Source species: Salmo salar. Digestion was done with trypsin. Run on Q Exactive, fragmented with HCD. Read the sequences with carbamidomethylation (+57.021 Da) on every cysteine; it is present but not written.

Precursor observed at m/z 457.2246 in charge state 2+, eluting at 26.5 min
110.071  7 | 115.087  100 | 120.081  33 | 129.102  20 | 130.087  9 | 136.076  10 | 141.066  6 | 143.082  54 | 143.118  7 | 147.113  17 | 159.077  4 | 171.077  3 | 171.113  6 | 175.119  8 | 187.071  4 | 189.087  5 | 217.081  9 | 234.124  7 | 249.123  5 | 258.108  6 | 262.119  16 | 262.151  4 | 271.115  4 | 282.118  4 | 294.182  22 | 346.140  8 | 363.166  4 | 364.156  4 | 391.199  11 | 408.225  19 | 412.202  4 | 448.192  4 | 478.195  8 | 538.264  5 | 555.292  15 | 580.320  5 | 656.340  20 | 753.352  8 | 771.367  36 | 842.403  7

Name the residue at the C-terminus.
The residue is lysine (K).

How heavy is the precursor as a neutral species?
912.435 Da [(m/z − 1.00728) × 2].

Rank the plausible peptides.
AADTFNFK
Reliability: confident, 99%

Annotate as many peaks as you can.
a2 115.087
imm(F) 120.081
y1-H2O 129.102
y1-NH3 130.087
b2 143.082
y1 147.113
internal AD-CO 159.077
internal AD 187.071
internal DT-CO 189.087
internal DT 217.081
internal FN-CO 234.124
internal TF 249.123
b3 258.108
internal FN 262.119
y2 294.182
internal TFN 363.166
y3-NH3 391.199
y3 408.225
internal DTFN 478.195
y4-NH3 538.264
y4 555.292
y5 656.340
y6-H2O 753.352
y6 771.367
y7 842.403

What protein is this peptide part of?
Parvalbumin (pvalb1, E0WD98), residues 21 to 28; it is shared, with other genes numbering 4.

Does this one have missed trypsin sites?
No.

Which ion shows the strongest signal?
The m/z 115.087 peak is a2, meaning the first 2 residues (AA), charge 1+, minus CO.